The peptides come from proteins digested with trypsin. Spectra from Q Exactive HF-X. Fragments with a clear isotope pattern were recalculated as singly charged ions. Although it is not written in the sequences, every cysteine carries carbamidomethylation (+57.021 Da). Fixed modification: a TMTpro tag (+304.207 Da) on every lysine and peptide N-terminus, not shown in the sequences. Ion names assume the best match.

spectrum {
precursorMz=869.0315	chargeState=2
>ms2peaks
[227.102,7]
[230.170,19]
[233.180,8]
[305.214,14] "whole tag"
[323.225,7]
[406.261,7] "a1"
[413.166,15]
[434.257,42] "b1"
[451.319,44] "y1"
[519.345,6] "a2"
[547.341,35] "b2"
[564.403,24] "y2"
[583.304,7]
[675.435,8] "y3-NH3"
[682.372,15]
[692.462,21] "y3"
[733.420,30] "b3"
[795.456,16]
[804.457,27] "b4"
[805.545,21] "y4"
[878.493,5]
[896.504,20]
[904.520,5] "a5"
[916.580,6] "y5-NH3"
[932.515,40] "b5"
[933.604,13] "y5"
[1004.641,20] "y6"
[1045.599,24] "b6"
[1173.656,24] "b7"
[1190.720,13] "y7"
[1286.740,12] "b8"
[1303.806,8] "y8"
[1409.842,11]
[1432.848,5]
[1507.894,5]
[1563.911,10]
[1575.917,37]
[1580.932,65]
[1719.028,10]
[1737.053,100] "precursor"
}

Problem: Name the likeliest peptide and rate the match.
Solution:
* ELWAQLQLK (prob. 99%)